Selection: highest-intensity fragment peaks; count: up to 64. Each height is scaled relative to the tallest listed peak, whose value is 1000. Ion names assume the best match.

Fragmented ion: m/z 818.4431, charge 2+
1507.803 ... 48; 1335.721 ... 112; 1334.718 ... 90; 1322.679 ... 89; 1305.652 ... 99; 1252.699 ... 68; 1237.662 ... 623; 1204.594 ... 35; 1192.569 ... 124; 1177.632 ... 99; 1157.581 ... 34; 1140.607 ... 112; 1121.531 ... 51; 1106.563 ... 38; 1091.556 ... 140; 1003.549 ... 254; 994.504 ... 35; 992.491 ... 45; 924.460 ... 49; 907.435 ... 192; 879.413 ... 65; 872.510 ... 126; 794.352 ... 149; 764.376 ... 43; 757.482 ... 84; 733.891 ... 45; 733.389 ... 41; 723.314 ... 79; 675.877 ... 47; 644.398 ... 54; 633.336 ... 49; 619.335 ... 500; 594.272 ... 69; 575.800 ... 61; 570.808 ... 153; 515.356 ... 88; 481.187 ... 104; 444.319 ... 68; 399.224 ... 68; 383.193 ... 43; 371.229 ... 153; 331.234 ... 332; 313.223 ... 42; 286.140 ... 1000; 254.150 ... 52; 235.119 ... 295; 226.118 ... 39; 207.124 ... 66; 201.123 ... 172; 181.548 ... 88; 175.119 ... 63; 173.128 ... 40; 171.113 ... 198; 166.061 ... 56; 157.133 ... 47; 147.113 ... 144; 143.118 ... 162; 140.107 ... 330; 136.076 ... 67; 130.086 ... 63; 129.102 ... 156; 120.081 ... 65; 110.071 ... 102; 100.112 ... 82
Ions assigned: 110.071 (imm. H); 129.102 (y1-H2O); 130.086 (y1-NH3); 143.118 (a2); 147.113 (y1); 171.113 (b2); 207.124 (internal PH-CO); 235.119 (internal PH); 286.140 (b3); 313.223 (y2-H2O); 331.234 (y2); 371.229 (a4); 399.224 (b4); 444.319 (y3); 481.187 (internal PHMD); 515.356 (y4); 570.808 (y9^2+); 594.272 (internal PHMDI); 619.335 (y10^2+); 633.336 (b6); 644.398 (y5); 675.877 (y11^2+); 723.314 (internal PHMDIE); 733.389 (y12^2+); 733.891 (y12^2+ 13C); 757.482 (y6); 764.376 (b7); 872.510 (y7); 992.491 (b9); 1003.549 (y8); 1121.531 (b10); 1140.607 (y9); 1192.569 (b11); 1237.662 (y10); 1305.652 (b12)
Interpretation: AVDIPHMDIEALK[+56.0262]K
Posterior probability: 90%
Modified residues: propionylation on K13 | Molecular formula: C73H122N18O22S | Matched intensity: 70% | Species: Homo sapiens | Order not shown by the fragments: A1-V2

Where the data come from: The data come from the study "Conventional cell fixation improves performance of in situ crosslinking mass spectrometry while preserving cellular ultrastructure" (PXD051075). Organisms in this study: Escherichia coli and Homo sapiens. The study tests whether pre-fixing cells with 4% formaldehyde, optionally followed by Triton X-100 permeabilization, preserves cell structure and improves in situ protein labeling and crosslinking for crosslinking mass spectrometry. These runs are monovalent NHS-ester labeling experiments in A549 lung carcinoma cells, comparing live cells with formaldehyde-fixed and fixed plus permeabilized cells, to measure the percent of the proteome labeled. Experimental condition: strain: A549; material: cells; treatment: no fixation; dose: 1 mM labeling reagent; time: 30 min labeling; medium: Ham's F-12K with 10% FBS. Proteins were subjected to digestion with trypsin. Spectra were recorded on Orbitrap Eclipse using HCD fragmentation.